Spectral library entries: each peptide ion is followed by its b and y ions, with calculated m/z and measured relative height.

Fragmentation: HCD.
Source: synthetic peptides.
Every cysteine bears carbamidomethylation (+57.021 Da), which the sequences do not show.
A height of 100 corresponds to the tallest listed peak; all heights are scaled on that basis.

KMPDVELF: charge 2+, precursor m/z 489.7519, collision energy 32
166.0863 100 y(1)
260.1427 5 b(2)
279.1703 20 y(2)
472.2224 11 b(4)
571.2908 22 b(5)
700.3334 53 b(6)
813.4175 15 b(7)

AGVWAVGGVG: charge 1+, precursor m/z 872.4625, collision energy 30
175.1077 3 y(2)
228.1343 10 b(3)
232.1292 3 y(3)
289.1506 5 y(4)
388.2191 9 y(5)
414.2136 43 b(4)
459.2562 5 y(6)
485.2507 100 b(5)
584.3191 37 b(6)
641.3406 11 b(7)
645.3355 5 y(7)
698.3621 22 b(8)
797.4304 8 b(9)

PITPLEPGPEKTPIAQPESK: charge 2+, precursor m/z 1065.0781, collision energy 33
211.1441 47 b(2)
234.1448 25 y(2)
312.1918 54 b(3)
409.2445 5 b(4)
460.2402 100 y(4)
522.3286 13 b(5)
588.2988 3 y(5)
651.3712 44 b(6)
659.3359 17 y(6)
739.8961 68 y(14)++
804.4174 5 y(15)++
869.4727 35 y(8)
909.4858 67 y(17)++
960.0096 23 y(18)++
970.5204 11 y(9)
1098.6154 5 y(10)
1478.7849 88 y(14)

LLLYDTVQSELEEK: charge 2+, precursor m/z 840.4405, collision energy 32
147.1128 6 y(1)
227.1754 100 b(2)
276.1554 8 y(2)
340.2595 20 b(3)
405.1980 8 y(3)
518.2820 14 y(4)
618.3497 2 b(5)
647.3246 6 y(5)
734.3567 25 y(6)
862.4153 22 y(7)
961.4836 14 y(8)
1062.5314 22 y(9)
1177.5583 42 y(10)
1340.6216 40 y(11)
1453.7057 19 y(12)

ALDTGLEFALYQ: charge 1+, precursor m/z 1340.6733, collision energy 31
147.0764 31 y(1)
300.1554 42 b(3)
310.1397 84 y(2)
401.2031 74 b(4)
458.2245 69 b(5)
571.3086 72 b(6)
700.3512 70 b(7)
847.4196 94 b(8)
918.4567 100 b(9)

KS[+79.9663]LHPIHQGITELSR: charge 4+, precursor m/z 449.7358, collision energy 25
175.1190 7 y(1)
188.1212 3 y(3)++
205.0960 2 b(3)++
262.1510 18 y(2)
273.6254 7 b(4)++
303.1663 15 y(5)++
341.1708 6 b(8)+++
360.1780 31 b(9)+++
375.2350 45 y(3)
397.8727 25 b(10)+++
417.5666 6 y(11)+++
431.5552 10 b(11)+++
447.2233 9 b(7)++
474.5694 4 b(12)+++
504.2776 51 y(4)
511.2526 4 b(8)++
512.2641 2 b(13)+++
520.7778 3 y(9)++
539.7633 34 b(9)++
546.2436 4 b(4)
556.6137 2 y(14)+++
596.3054 100 b(10)++
605.3253 97 y(5)
625.8462 11 y(11)++
646.8292 5 b(11)++
694.3757 3 y(12)++
711.3505 4 b(12)++
718.4094 4 y(6)
775.4308 5 y(7)